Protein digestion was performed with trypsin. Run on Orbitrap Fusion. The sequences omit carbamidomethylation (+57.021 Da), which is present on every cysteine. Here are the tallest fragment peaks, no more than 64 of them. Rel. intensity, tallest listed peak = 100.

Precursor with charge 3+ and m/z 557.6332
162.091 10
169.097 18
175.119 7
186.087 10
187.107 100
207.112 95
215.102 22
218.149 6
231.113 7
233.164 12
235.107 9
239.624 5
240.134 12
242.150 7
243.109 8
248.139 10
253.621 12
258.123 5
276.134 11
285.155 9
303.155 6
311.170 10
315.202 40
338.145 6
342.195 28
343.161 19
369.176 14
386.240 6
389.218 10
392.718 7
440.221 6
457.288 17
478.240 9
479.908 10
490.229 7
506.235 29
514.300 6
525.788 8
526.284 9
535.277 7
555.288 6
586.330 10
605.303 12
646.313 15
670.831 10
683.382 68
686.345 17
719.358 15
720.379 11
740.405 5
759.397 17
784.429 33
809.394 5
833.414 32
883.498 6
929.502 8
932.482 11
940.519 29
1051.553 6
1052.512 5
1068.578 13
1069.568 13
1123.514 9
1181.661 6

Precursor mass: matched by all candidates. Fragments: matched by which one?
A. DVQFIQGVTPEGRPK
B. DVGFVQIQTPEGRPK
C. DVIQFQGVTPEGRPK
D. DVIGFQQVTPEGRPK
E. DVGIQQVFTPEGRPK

Answer: A (DVQFIQGVTPEGRPK). Count of matched b and y ions: 13 for A, 9 for B, 10 for C, 8 for D and 8 for E.

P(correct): 99%
Fragment matches:
y4+	457.288
y5+	586.330
y6+	683.382
y6++	342.195
y7+	784.429
y7++	392.718
y8+	883.498
y9+	940.519
y10+	1068.578
y11+	1181.661
b2+	215.102
b3+	343.161
b4+	490.229
y5-NH3++	285.155
y10-NH3+	1051.553
y10-H2O++	525.788
y10-NH3++	526.284
y13-NH3++	720.379
a2+	187.107
int(IQ)	242.150
int(QF-CO)	248.139
int(QF)	276.134
int(QFI)	389.218
Likely also present: ANGLINEIDR, 2+, precursor 557.80. Ions: y1+ 175.119, b2+ 186.087, b3+ 243.109, y5+ 646.313, y6+ 759.397, y8+ 929.502